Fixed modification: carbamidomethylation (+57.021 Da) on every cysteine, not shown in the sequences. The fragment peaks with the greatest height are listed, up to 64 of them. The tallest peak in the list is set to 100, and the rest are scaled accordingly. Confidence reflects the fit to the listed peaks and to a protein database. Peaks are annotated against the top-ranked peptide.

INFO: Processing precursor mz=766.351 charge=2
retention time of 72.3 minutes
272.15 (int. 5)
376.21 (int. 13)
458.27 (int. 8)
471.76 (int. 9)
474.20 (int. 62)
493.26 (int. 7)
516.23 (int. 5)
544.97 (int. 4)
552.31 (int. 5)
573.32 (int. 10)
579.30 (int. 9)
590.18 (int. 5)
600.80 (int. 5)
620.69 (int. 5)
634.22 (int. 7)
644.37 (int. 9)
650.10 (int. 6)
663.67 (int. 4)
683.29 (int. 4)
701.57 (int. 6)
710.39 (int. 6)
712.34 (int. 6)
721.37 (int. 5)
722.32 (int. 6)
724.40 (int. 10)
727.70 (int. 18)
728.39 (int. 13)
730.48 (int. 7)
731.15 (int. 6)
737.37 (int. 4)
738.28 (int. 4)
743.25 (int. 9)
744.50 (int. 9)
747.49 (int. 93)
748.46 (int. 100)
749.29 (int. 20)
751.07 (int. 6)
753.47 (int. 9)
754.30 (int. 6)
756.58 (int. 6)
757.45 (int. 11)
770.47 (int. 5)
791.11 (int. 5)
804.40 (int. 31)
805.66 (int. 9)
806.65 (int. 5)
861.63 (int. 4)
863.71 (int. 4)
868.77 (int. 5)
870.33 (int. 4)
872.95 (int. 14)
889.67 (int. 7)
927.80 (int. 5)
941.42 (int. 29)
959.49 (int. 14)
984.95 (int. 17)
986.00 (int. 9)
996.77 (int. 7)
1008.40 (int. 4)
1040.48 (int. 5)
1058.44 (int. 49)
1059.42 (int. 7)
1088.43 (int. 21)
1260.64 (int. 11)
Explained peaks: 272.15 is y2-H2O, 474.20 is y4, 573.32 is y5 or b6-H2O, 644.37 is y6, 710.39 is b7-H2O, 728.39 is b7, 757.45 is precursor-H2O++, 804.40 is y7, 870.33 is b8-H2O, 941.42 is y8, 959.49 is b9, 1040.48 is b10-H2O, 1058.44 is b10, 1059.42 is b10 M+1, 1088.43 is y9
Peptide: GASVEFHCAVPSDR - near certain, 99%
PTMs: only the fixed ones
Molecular formula: C64H98N20O22S
Calculated mass: 1530.6885 Da
Backbone bonds with an ion: 6 of 13
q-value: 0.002
Neutral mass: 1530.687 Da
Specificity: one end was not made by the enzyme
Order taken from the database: G1-E5, P11-R14

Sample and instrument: Sample organism: Canis lupus familiaris. Recorded for this sample: strain: MDCK; material: extracellular vesicles from conditioned medium; medium: MEM with 5% exosome-depleted FBS; extract: ultracentrifugation pellet, tryptic digest. Digest: trypsin. The experiment used LTQ Orbitrap Elite as its mass spectrometer. MS2 resolution: low (0.5 m/z tolerance).